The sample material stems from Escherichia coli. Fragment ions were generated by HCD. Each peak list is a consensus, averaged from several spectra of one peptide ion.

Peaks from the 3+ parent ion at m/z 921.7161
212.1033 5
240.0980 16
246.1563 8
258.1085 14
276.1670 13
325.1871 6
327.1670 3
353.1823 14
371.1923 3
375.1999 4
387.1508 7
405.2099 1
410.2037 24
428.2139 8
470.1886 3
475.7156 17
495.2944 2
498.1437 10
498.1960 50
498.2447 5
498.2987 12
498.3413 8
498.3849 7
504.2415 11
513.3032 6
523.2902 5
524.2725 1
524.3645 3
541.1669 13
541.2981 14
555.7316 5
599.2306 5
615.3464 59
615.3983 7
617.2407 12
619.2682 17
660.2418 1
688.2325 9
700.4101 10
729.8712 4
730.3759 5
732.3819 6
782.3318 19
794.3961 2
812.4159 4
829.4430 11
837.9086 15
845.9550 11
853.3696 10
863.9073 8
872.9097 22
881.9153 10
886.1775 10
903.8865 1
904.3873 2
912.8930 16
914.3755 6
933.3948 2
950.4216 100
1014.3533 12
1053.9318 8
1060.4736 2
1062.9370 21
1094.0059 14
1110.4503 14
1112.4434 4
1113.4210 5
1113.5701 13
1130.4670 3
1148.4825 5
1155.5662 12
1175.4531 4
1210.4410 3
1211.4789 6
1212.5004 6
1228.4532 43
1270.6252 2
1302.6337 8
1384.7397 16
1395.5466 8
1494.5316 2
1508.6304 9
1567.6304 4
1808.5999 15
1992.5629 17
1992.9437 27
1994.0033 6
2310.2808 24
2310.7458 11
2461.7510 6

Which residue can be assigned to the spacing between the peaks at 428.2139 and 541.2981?
Gap: 113.0842 | Match: leucine or isoleucine (L/I) | Residue mass: 113.0841

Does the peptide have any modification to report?
Yes. Modification list: phosphorylation on S13 and carbamidomethylation on C16.

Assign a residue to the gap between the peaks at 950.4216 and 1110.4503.
A difference of 160.0287 is observed; it matches cysteine (C) with carbamidomethylation, residue mass 160.0306.

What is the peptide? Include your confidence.
EQLGLPSSDTEIS(+79.97)DTC(+57.02)PAYDEEAR (prob. 95%)

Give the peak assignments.
240.0980 = b2-18; 246.1563 = y2; 258.1085 = b2; 353.1823 = b3-18; 371.1923 = b3; 375.1999 = y3; 387.1508 = internal PSSD; 410.2037 = b4-18; 428.2139 = b4; 475.7156 = y8(2+); 504.2415 = y4; 513.3032 = a5; 523.2902 = b5-18; 524.2725 = b5-17; 541.2981 = b5; 555.7316 = y9(2+); 617.2407 = internal PSSDTE; 619.2682 = y5; 782.3318 = y6; 812.4159 = b8; 853.3696 = y7; 933.3948 = y8-17; 950.4216 = y8; 1062.9370 = y19-98(2+); 1110.4503 = y9; 1270.6252 = b12; 1395.5466 = y12-98; 1508.6304 = y13-98